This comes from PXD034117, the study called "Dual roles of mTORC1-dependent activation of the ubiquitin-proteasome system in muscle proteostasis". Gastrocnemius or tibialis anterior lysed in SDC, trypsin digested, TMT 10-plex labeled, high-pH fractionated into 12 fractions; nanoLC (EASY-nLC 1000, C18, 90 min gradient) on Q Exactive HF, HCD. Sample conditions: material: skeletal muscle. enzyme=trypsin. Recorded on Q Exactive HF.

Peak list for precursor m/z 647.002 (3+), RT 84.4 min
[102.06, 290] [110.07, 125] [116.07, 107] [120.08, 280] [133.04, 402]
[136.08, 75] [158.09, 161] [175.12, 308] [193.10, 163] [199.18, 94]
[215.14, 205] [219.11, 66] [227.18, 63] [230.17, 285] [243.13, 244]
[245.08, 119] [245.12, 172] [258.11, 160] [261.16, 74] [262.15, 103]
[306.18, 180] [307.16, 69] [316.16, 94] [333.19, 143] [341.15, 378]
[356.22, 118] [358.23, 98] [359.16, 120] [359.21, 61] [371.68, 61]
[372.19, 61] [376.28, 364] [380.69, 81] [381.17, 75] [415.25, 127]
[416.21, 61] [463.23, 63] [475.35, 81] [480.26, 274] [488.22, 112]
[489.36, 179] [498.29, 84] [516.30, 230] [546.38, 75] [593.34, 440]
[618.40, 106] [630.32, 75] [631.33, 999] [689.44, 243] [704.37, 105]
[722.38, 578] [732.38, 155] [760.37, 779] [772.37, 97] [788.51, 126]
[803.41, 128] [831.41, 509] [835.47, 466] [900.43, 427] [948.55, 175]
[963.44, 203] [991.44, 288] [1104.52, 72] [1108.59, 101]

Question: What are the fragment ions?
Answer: y1+ at 175.12, y2+ at 262.15, y3+ at 333.19, y4+ at 480.26, y5+ at 593.34, y6+ at 722.38, y7+ at 835.47, y8+ at 948.55, y9+ at 1108.59, b2+ at 358.23, b3+ at 415.25, b4+ at 516.30, b5+ at 631.33, b6+ at 760.37, b7+ at 831.41, b8+ at 991.44, b9+ at 1104.52, y1-NH3+ at 158.09, y2-NH3+ at 245.12, y3-NH3+ at 316.16, y4-NH3+ at 463.23, y6-H2O+ at 704.37, b4-H2O+ at 498.29, a6+ at 732.38, a7+ at 803.41, a8+ at 963.44, int(LI-CO) at 199.18, int(IE-CO) at 215.14, int(FA) at 219.11, int(LI) at 227.18, int(IE) at 243.13, int(DE) at 245.08, int(IF) at 261.16, int(LIE) at 356.22, Imm-E at 102.06, Imm-F at 120.08, Imm-C(cam) at 133.04, tag ion at 230.17

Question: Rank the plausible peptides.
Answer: {"[+229.1629]-GAGTDEAC[+57.0215]LIEIFASR": "99%"}

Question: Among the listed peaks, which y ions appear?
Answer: y1, y2, y3, y4, y5, y6, y7, y8 and y9.